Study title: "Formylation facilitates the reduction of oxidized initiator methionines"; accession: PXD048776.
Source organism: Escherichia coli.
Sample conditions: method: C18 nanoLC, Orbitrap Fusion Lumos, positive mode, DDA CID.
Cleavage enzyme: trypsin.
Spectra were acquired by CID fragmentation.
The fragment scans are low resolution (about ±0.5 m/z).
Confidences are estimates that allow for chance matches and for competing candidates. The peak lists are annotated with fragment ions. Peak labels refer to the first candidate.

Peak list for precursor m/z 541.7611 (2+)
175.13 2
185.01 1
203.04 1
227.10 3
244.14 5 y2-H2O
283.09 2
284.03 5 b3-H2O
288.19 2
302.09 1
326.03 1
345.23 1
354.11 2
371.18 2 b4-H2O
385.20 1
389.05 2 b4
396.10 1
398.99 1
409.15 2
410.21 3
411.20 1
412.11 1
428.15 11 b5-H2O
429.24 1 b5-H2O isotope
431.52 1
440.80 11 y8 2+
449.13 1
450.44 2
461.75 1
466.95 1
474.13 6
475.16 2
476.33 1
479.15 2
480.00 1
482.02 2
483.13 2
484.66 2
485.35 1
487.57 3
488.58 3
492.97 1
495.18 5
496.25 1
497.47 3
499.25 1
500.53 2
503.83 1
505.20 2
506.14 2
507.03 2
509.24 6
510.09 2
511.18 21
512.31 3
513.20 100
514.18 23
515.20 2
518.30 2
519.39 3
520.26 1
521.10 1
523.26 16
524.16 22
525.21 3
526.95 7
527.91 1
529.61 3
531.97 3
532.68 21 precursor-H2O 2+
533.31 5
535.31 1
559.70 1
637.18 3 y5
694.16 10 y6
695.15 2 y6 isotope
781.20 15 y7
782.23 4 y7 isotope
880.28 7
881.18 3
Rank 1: TTVSGVEM(ox)SR
Est. probability: 99%
Molecular formula: C42H75N13O18S
Monoisotopic mass: 1081.5074 Da
Intensity explained: 23%
Backbone bonds with an ion: 4 of 9
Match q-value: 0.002
Source protein: Ribosome-binding factor A (rbfA, P0A7G4)
Taxon: Escherichia coli
Stretches of unproven order: V6-R10